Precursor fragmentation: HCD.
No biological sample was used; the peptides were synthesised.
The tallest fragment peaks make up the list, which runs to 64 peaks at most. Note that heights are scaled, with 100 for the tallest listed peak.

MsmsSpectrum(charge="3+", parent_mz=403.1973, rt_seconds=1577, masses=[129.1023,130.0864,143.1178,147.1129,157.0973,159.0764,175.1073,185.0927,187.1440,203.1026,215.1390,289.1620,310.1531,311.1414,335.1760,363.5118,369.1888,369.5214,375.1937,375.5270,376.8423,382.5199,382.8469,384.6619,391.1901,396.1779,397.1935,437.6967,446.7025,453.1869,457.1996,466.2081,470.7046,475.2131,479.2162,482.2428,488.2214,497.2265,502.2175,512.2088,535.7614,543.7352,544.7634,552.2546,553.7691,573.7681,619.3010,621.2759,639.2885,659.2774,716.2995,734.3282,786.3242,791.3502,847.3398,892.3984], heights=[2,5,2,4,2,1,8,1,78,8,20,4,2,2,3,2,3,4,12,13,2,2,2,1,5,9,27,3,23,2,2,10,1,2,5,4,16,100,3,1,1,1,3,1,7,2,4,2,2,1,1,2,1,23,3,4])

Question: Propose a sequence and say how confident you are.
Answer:
1) TLTTGDHFGMK (prob. 99%)

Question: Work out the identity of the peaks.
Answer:
497.2265,y(9)++
187.1440,a(2)
397.1935,p-H2O+++
446.7025,y(8)++
791.3502,y(7)
215.1390,b(2)
488.2214,y(9)-H2O++
396.1779,y(7)++
203.1026,int TT
175.1073,int TT-CO
553.7691,y(10)++
130.0864,y(1)-NH3
482.2428,y(4)
147.1129,y(1)
892.3984,y(8)
619.3010,y(5)
437.6967,y(8)-H2O++
544.7634,y(10)-H2O++
335.1760,y(3)
129.1023,y(1)-H2O
734.3282,y(6)
310.1531,y(5)++
185.0927,int TT-H2O
159.0764,int TG

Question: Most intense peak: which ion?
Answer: The signal at m/z 497.2265 corresponds to y(9)++, namely the last 9 residues (TTGDHFGMK), charge 2+.